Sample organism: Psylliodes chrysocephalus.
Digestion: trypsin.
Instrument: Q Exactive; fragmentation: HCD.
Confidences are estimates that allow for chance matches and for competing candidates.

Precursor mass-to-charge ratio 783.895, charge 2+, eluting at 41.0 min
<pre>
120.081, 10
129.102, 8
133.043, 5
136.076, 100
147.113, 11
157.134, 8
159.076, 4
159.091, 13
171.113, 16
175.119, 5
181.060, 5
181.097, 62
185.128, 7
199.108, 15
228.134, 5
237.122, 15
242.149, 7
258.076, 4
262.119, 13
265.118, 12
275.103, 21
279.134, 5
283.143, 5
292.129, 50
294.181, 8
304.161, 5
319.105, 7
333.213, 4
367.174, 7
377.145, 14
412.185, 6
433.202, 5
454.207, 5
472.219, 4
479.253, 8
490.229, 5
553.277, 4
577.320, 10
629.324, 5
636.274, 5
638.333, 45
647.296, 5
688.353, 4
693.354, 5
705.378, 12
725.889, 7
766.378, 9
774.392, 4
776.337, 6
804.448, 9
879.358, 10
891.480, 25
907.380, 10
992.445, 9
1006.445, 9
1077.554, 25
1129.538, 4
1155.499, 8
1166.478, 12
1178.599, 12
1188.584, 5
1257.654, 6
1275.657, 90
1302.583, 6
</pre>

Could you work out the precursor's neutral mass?
Neutral mass: 1565.775 Da; formula: (m/z − 1.00728) × 2.

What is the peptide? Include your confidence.
YQPTWSVQSTLEK, 0.99

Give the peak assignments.
147.11: y1, 577.32: y5, 705.38: y6, 804.45: y7, 891.48: y8, 1077.55: y9, 1178.60: y10, 1275.66: y11, 638.33: y11++, 292.13: b2, 490.23: b4, 129.10: y1-H2O, 688.35: y6-NH3, 1257.65: y11-H2O, 629.32: y11-H2O++, 693.35: y12-H2O++, 275.10: b2-NH3, 472.22: b4-H2O, 171.11: PT-CO internal, 181.10: PT-H2O internal, 199.11: PT internal, 228.13: VQ internal, 136.08: imm Y, 159.09: imm W

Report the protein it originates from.
Ig-like domain-containing protein (PSYICH_LOCUS13317, A0A9P0D3B4), residues 2797 to 2809.

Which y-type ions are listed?
y1, y5, y6, y7, y8, y9, y10 and y11.